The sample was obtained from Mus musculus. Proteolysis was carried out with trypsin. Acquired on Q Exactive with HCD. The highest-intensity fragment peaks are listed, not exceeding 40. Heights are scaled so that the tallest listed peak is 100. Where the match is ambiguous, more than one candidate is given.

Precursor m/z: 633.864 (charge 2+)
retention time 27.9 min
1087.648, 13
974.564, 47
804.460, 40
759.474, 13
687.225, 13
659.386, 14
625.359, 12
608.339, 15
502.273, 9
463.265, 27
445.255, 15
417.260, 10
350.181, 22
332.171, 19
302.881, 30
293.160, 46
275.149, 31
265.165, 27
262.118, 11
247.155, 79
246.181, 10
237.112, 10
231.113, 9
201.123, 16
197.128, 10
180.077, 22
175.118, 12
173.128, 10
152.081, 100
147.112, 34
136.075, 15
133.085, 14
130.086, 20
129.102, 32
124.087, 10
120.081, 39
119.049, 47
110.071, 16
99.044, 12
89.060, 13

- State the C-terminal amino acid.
  K = lysine.

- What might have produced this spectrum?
  (ac)-HLGLPVFNTVK
Estimated probability: 0.85
Lower-ranked matches: something else [0.15]

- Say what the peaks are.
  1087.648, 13 y(10)
974.564, 47 y(9)
804.460, 40 y(7)
759.474, 13 ?
687.225, 13 ?
659.386, 14 b(6)
625.359, 12 ?
608.339, 15 y(5)
502.273, 9 b(9)-18(2+)
463.265, 27 b(4)
445.255, 15 b(4)-18
417.260, 10 ?
350.181, 22 b(3)
332.171, 19 b(3)-18
302.881, 30 ?
293.160, 46 b(2)
275.149, 31 b(2)-18
265.165, 27 a(2)
262.118, 11 int. FN
247.155, 79 ?
246.181, 10 y(2)
237.112, 10 ?
231.113, 9 ?
201.123, 16 int. TV
197.128, 10 int. PV
180.077, 22 b(1)
175.118, 12 ?
173.128, 10 int. TV-28
152.081, 100 a(1)
147.112, 34 y(1)
136.075, 15 ?
133.085, 14 ?
130.086, 20 y(1)-17
129.102, 32 y(1)-18
124.087, 10 ?
120.081, 39 immonium F
119.049, 47 ?
110.071, 16 immonium H
99.044, 12 ?
89.060, 13 ?

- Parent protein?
  Succinate--CoA ligase [ADP/GDP-forming] subunit alpha, mitochondrial (Suclg1, Q9WUM5), residues 95 to 105.

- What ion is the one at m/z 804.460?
  It is y(7) at m/z 804.460: the last 7 residues (PVFNTVK), charge 1+.